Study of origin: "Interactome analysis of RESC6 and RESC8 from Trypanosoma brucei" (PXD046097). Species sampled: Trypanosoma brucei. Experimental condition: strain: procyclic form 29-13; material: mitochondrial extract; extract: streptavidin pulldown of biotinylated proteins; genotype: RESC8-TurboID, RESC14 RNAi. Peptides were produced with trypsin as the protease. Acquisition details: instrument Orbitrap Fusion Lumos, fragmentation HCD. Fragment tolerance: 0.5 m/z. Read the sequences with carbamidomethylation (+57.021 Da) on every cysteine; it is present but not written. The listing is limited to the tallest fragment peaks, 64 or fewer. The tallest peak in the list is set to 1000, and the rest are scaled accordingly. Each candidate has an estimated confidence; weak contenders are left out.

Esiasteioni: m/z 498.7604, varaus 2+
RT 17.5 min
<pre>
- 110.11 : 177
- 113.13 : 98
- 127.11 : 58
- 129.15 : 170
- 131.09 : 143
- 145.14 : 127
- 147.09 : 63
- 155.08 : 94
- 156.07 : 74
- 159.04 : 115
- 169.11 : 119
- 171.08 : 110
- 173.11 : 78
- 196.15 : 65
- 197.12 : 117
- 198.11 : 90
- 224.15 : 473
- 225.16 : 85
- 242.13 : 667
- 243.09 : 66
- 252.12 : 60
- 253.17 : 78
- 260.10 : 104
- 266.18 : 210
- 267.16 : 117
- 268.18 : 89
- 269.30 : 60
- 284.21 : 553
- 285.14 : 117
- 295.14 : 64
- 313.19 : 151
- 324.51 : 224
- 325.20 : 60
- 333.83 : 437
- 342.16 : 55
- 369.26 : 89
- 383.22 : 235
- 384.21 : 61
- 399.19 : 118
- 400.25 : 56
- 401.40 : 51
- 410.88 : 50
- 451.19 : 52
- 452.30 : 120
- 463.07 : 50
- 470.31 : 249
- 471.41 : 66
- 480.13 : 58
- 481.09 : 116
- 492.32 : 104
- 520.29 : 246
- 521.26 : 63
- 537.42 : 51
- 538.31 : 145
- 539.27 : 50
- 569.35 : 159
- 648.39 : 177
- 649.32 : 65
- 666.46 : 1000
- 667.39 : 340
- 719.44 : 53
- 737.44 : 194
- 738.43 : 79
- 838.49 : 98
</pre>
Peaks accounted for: 147.09 (y(1)) | 284.21 (y(2)) | 399.19 (y(3)) | 470.31 (y(4)) | 569.35 (y(5)) | 666.46 (y(6)) | 333.83 (y(6)++) | 737.44 (y(7)) | 369.26 (y(7)++) | 838.49 (y(8)) | 159.04 (b(2)) | 260.10 (b(3)) | 129.15 (y(1)-H2O) | 266.18 (y(2)-H2O) | 452.30 (y(4)-H2O) | 648.39 (y(6)-H2O) | 719.44 (y(7)-H2O) | 242.13 (b(3)-H2O) | 313.19 (b(4)-H2O) | 131.09 (a(2)) | 110.11 (immonium H) | 471.41 (y(4) M+1) | 667.39 (y(6) M+1) | 738.43 (y(7) M+1)
Proposed sequence: ASTAPVADHK
Conf.: confident, 99%
Molecular formula: C42H69N13O15 | Calculated monoisotopic mass: 995.5036 Da | Explained intensity: 58% | Bond coverage: 8 of 9 | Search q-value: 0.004 | Protein: ATP synthase subunit beta, mitochondrial (Tb427.03.1380, Q9GPE9) | Location: 22-31 | Species: Trypanosoma brucei | Order not fixed by the main ion series: A1-S2